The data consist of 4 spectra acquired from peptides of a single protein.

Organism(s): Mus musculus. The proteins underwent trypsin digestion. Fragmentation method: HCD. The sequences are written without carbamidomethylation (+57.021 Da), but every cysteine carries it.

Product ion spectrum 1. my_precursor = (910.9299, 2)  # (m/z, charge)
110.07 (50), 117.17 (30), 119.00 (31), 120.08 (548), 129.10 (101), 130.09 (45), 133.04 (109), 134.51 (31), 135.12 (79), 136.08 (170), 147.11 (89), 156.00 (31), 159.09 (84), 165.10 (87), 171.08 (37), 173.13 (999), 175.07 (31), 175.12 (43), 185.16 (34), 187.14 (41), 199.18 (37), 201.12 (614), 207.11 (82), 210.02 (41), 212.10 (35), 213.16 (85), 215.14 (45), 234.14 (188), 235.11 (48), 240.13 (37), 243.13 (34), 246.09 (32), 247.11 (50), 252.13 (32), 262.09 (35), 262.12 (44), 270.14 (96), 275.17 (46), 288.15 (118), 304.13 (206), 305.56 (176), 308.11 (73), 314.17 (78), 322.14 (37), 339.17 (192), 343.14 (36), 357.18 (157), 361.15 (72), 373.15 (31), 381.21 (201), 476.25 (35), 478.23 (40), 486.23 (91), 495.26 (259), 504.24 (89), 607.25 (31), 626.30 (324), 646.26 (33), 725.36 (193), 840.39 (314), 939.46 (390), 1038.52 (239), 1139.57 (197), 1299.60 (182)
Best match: SISSFCTVVDVMNFSK
How sure: confident, 99%
Explained peaks: y1 = 147.11, y2 = 234.14, y3 = 381.21, y4 = 495.26, y5 = 626.30, y6 = 725.36, y7 = 840.39, y8 = 939.46, y9 = 1038.52, y10 = 1139.57, y11 = 1299.60, b2 = 201.12, b3 = 288.15, y1-H2O = 129.10, y1-NH3 = 130.09, y4-NH3 = 478.23, b3-H2O = 270.14, b4-H2O = 357.18, b5-H2O = 504.24, a2 = 173.13, int. SS = 175.07, int. SF-CO = 207.11, int. SF = 235.11, int. MN = 246.09, int. CT = 262.09, int. NF = 262.12, int. SSF-H2O = 304.13, int. FC = 308.11, int. VVD = 314.17, int. SSF = 322.14, int. CTV-H2O = 343.14, int. CTV = 361.15, F immonium = 120.08, C(cam) immonium = 133.04

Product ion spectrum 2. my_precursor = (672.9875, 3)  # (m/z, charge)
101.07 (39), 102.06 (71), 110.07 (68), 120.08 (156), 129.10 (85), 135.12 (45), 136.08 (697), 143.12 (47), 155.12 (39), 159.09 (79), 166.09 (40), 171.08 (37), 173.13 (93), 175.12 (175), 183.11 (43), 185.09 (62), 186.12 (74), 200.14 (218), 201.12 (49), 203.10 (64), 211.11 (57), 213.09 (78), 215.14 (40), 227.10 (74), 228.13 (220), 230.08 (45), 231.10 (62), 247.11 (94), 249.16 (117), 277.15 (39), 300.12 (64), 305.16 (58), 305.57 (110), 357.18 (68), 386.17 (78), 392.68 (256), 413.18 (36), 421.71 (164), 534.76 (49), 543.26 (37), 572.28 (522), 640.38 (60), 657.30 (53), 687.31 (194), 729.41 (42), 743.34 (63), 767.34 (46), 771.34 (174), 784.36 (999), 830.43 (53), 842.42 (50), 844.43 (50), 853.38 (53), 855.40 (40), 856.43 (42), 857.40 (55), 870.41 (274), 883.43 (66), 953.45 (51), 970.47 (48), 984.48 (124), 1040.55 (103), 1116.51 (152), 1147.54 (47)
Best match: YLEHNNVYTVPDSYFR
How sure: confident, 99%
Explained peaks: y1 = 175.12, y4 = 572.28, y5 = 687.31, y6 = 784.36, y6^2+ = 392.68, y7 = 883.43, y8 = 984.48, y9 = 1147.54, b2 = 277.15, b4 = 543.26, b5 = 657.30, b6 = 771.34, b6^2+ = 386.17, b7 = 870.41, y2-NH3 = 305.16, y6-NH3 = 767.34, b7-NH3 = 853.38, b9-H2O = 1116.51, a2 = 249.16, a6 = 743.34, a7 = 842.42, int. TV-CO = 173.13, int. TV-H2O = 183.11, int. PD-CO = 185.09, int. TV = 201.12, int. PD = 213.09, int. PDS = 300.12, E immonium = 102.06, H immonium = 110.07, F immonium = 120.08, Y immonium = 136.08

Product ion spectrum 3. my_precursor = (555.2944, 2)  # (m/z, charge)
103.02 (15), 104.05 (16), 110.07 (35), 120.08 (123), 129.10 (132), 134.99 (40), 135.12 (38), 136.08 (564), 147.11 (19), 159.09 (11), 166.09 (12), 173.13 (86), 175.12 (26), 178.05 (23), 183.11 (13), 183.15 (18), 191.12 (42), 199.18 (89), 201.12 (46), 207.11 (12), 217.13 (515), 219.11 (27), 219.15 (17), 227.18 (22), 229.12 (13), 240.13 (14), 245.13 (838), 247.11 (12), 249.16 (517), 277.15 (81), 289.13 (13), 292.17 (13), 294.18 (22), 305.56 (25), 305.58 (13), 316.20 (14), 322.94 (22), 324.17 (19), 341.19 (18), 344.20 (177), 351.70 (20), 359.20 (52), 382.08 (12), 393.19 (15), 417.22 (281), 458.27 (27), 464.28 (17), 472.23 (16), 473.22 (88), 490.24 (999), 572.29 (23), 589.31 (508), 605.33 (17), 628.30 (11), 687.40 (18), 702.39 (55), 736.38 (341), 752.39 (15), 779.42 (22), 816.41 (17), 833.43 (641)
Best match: YLPFVPSRM
How sure: confident, 99%
Explained peaks: y3 = 393.19, y4 = 490.24, y5 = 589.31, y6 = 736.38, y7 = 833.43, y7^2+ = 417.22, b2 = 277.15, y2-NH3 = 289.13, y4-H2O = 472.23, y4-NH3 = 473.22, y5-NH3 = 572.29, y7-NH3 = 816.41, a2 = 249.16, int. PF-CO = 217.13, int. PF = 245.13, int. PSR = 341.19, int. PFV = 344.20, M immonium = 104.05, F immonium = 120.08, Y immonium = 136.08

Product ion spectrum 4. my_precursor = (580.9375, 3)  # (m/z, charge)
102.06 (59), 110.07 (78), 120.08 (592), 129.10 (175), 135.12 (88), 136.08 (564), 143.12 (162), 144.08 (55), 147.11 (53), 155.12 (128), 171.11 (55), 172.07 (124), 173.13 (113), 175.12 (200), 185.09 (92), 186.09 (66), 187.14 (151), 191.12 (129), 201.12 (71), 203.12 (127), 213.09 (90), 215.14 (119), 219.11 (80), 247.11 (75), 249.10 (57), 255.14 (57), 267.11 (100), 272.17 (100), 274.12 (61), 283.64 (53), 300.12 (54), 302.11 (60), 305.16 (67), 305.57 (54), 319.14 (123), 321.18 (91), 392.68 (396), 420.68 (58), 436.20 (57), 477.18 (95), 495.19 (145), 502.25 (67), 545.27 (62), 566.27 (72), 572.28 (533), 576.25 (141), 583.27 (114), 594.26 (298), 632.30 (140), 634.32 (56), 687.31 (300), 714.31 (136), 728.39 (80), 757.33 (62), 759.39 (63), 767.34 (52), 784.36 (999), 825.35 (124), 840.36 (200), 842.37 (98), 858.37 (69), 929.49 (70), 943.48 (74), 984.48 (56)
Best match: EHNNVYTVPDSYFR
How sure: confident, 99%
Explained peaks: y1 = 175.12, y4 = 572.28, y5 = 687.31, y6 = 784.36, y6^2+ = 392.68, y8 = 984.48, b2 = 267.11, b4 = 495.19, b5 = 594.26, b6 = 757.33, b7 = 858.37, y2-NH3 = 305.16, y6-NH3 = 767.34, b2-H2O = 249.10, b4-H2O = 477.18, b5-H2O = 576.25, b7-H2O = 840.36, b7-H2O^2+ = 420.68, a1 = 102.06, a5 = 566.27, int. TV-CO = 173.13, int. PD-CO = 185.09, int. TV = 201.12, int. PD = 213.09, int. PDS = 300.12, H immonium = 110.07, F immonium = 120.08, Y immonium = 136.08

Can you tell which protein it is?
Fibromodulin (Fmod, P50608).

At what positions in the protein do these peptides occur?
YLPFVPSRM (99-107), YLEHNNVYTVPDSYFR (250-265), EHNNVYTVPDSYFR (252-265), SISSFCTVVDVMNFSK (329-344).

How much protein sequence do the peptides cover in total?
The covered part amounts to 41 of 376 residues (11%).